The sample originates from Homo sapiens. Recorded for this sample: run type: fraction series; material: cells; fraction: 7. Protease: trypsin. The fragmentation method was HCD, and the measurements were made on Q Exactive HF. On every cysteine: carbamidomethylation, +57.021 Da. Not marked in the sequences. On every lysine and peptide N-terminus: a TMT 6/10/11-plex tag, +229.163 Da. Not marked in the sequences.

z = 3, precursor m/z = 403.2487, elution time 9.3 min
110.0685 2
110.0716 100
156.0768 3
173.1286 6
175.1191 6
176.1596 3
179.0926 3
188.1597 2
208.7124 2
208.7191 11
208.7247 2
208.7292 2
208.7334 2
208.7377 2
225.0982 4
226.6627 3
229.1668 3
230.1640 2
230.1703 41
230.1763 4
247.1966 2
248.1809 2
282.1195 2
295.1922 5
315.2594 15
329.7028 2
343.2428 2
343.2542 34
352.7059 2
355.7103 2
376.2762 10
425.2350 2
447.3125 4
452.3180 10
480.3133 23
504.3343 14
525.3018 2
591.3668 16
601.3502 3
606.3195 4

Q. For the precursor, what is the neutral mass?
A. The calculation (m/z − 1.00728) × 3 returns 1206.724 Da.

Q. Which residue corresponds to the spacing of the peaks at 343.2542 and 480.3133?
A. The spacing comes out at 137.0591. That corresponds to histidine (H), residue mass 137.0589.

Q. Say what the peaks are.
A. 110.0716 = H immonium | 225.0982 = internal HS | 230.1703 = tag ion | 282.1195 = internal HSG | 315.2594 = a1 | 343.2542 = b1 | 352.7059 = b4^2+ | 355.7103 = y5-H2O^2+ | 376.2762 = y1 | 447.3125 = y2 | 452.3180 = a2 | 480.3133 = b2 | 504.3343 = y3 | 591.3668 = y4

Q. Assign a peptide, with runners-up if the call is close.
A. {"IHHSGAK": 0.99}

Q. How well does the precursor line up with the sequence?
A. The error is +0.3 ppm relative to the theoretical m/z of 403.2486.